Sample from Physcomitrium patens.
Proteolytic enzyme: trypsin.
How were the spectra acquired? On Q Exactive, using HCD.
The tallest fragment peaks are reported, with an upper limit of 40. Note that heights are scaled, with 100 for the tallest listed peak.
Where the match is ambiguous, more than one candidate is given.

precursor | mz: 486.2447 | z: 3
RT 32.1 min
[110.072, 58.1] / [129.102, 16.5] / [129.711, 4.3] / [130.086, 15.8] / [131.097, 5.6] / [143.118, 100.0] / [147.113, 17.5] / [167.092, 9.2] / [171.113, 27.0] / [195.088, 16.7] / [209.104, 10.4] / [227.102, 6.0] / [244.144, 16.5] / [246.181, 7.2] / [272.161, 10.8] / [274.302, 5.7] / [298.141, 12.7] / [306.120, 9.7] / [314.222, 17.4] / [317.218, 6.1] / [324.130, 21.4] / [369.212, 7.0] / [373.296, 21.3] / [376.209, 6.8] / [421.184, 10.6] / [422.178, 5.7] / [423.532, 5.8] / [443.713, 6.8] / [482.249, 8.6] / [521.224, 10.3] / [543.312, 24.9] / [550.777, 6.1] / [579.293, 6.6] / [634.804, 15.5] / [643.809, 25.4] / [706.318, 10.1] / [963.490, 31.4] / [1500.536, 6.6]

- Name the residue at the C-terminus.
  K (lysine).

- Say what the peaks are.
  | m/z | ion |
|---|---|
| 147.11 | y(1) +K |
| 246.18 | y(2) +V |
| 317.22 | y(3) +A |
| 543.31 | y(5) +PE |
| 272.16 | y(5)++ |
| 376.21 | y(7)++ +AH |
| 963.49 | y(9) +PD |
| 482.25 | y(9)++ |
| 550.78 | y(10)++ +H |
| 579.29 | y(11)++ +G |
| 643.81 | y(12)++ +E |
| 171.11 | b(2) +AV |
| 706.32 | b(7) |
| 129.10 | y(1)-H2O |
| 130.09 | y(1)-NH3 |
| 634.80 | y(12)-H2O++ |
| 143.12 | a(2) |
| 167.09 | int GH-CO |
| 195.09 | int GH |
| 209.10 | int AH |
| 227.10 | int PE |
| 298.14 | int PEA |
| 306.12 | int EGH-H2O |
| 324.13 | int EGH |
| 421.18 | int EGHP |
| 110.07 | imm(H) |

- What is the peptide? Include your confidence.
  1) AVEGHPDAHPEAVK (prob. 0.99)

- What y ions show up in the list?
  y1, y2, y3, y5, y7, y9, y10, y11 and y12.

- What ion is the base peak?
  Identity of m/z 143.118: a(2) - the first 2 residues (AV), charge 1+, minus CO.

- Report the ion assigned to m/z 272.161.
  The annotation at m/z 272.161 is y(5)++, which stands for the last 5 residues (PEAVK), charge 2+.